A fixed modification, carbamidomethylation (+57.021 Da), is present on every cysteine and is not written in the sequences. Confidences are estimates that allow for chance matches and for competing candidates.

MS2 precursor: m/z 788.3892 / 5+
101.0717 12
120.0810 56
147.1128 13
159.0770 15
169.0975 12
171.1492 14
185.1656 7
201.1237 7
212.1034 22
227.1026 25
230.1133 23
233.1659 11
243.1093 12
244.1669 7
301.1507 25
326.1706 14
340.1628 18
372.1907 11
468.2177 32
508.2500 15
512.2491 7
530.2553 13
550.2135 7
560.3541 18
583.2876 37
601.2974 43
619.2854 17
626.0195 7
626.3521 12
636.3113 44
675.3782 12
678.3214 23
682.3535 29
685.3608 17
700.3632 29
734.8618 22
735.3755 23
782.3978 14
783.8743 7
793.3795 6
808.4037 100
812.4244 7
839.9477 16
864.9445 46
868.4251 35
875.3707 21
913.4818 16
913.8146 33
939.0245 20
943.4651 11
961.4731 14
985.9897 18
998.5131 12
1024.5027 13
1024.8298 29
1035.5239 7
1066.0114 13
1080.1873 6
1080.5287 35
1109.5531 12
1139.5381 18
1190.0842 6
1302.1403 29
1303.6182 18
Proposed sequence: SAAATQAVPAPNQQPEVFCNQIFINNEWHDAVSRK [99%]
Chemical formula: C172H261N51O54S; Calculated monoisotopic mass: 3936.8966 Da; Error: +3.3 ppm; Explained intensity: 69%; Source protein: Aldehyde dehydrogenase, mitochondrial (ALDH2, P05091); Position in protein: 18-52; Order taken from the database: S1-A2, T5-Q6, P9-Q14, P15-V17, N20-Q21, N25-E27, A31-R34
Identified fragments:
101.0717  imm(Q)
120.0810  imm(F)
147.1128  y1
159.0770  b2
169.0975  PA internal
212.1034  b3-H2O
227.1026  PE internal
230.1133  b3
243.1093  NQ internal
301.1507  b4
326.1706  PEV internal
340.1628  PNQ internal
372.1907  AATQ internal
468.2177  PNQQ internal
508.2500  PAPNQ internal
512.2491  b6-H2O
530.2553  b6
560.3541  y5
583.2876  b7-H2O
601.2974  b7
636.3113  PAPNQQ internal
675.3782  y6
678.3214  y11(2+)
682.3535  b8-H2O
700.3632  b8
734.8618  y12(2+)
808.4037  y13(2+)
812.4244  y7
864.9445  y14(2+)
868.4251  y21(3+)
985.9897  y16(2+)
998.5131  y8
1066.0114  y17(2+)
1080.1873  y27(3+)
1109.5531  y9-H2O
1139.5381  y18(2+)
1302.1403  y21(2+)

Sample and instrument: Source organism: Homo sapiens. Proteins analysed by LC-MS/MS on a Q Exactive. The sample: method: Q Exactive, LC-MS/MS. Fragmentation = HCD.